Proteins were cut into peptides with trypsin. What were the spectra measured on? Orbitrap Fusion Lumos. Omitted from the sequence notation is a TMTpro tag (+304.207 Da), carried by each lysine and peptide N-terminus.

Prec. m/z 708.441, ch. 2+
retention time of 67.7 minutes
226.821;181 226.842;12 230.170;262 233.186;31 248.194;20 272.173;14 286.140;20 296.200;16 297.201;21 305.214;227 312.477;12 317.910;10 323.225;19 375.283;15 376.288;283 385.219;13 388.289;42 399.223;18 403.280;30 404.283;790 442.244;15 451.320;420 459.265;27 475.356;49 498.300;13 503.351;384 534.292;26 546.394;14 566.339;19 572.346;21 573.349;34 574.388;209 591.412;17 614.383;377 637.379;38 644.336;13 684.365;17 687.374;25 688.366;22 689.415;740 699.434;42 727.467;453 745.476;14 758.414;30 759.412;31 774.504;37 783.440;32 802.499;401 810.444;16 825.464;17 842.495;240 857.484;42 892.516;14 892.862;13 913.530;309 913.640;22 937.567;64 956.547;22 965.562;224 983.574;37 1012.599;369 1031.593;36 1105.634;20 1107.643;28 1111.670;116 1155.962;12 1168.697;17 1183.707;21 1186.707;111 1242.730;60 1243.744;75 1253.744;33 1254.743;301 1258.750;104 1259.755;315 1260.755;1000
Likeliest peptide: VVADLYK
Assignment confidence: high, 99%
PTMs: only the fixed ones
Molecular formula: C54[13C]14H112N10[15N]4O17
Fragment ions: 286.14 int(VAD); 305.21 cleaved tag; 376.29 a1+; 399.22 int(VADL); 404.28 b1+; 451.32 y1+; 475.36 a2+; 503.35 b2+; 546.39 a3+; 574.39 b3+; 614.38 y2+; 689.42 b4+; 699.43 precursor-H2O++; 727.47 y3+; 774.50 a5+; 802.50 b5+; 825.46 y4-NH3+; 842.50 y4+; 913.53 y5+; 937.57 a6+; 965.56 b6+; 1012.60 y6+